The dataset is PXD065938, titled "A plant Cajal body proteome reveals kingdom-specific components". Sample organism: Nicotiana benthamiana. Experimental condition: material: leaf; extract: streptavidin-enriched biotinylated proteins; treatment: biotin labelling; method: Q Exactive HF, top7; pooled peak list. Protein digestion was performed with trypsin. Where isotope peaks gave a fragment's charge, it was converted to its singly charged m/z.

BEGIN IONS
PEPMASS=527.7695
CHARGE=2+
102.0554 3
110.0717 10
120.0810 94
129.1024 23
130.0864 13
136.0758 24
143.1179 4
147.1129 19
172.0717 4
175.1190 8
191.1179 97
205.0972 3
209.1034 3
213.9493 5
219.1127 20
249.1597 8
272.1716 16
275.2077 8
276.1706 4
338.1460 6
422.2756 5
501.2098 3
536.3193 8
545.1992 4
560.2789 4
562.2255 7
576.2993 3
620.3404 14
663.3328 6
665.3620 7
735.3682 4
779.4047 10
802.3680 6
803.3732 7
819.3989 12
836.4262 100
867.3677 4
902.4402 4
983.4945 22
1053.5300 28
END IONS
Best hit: AFGNENFKK - 99%
Modified residues: none
Molecular formula: C48H71N13O14
Calculated monoisotopic mass: 1053.5243 Da
Precursor mass error: +0.1 ppm
Matched intensity: 72%
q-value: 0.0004
Explained peaks: imm E = 102.0554 | imm F = 120.0810 | y1-H2O = 129.1024 | y1-NH3 = 130.0864 | y1 = 147.1129 | int(GN) = 172.0717 | a2 = 191.1179 | int(FG) = 205.0972 | b2 = 219.1127 | y2 = 275.2077 | int(FK) = 276.1706 | y3 = 422.2756 | b5-H2O = 501.2098 | y4 = 536.3193 | y5 = 665.3620 | y6 = 779.4047 | y7-NH3 = 819.3989 | y7 = 836.4262 | y8 = 983.4945